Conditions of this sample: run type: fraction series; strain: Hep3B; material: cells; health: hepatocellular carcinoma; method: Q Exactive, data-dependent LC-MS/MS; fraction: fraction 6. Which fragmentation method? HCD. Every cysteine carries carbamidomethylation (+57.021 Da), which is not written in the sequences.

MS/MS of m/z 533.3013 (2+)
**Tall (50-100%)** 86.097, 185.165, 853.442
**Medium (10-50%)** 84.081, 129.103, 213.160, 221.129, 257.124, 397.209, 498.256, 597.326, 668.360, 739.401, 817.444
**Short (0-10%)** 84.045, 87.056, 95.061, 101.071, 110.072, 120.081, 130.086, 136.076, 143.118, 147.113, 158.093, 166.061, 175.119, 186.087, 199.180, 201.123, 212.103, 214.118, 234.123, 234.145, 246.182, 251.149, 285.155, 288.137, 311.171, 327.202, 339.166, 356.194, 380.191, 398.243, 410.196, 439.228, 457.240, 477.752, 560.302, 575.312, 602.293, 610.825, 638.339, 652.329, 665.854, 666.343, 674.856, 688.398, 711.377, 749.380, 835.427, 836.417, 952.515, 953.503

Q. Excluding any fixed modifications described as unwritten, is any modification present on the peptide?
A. Modifications to report: none.

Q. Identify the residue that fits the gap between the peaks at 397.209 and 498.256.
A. Gap: 101.047 | Match: threonine (T) | Residue mass: 101.048

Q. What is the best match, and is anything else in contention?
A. LVNAAVTYSK
How sure: very high, 99%

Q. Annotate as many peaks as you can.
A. 84.081: immonium K-NH3 | 86.097: immonium L/I | 87.056: immonium N | 129.103: y1-H2O+ | 130.086: y1-NH3+ | 136.076: immonium Y | 147.113: y1+ | 158.093: NA-CO internal | 185.165: a2+ | 186.087: NA internal | 201.123: VT internal | 213.160: b2+ | 214.118: VN internal | 234.145: y2+ | 257.124: NAA internal | 285.155: VNA internal | 327.202: b3+ | 356.194: VNAA internal | 397.209: y3+ | 398.243: b4+ | 498.256: y4+ | 597.326: y5+ | 668.360: y6+ | 739.401: y7+ | 835.427: y8-H2O+ | 836.417: y8-NH3+ | 853.442: y8+ | 952.515: y9+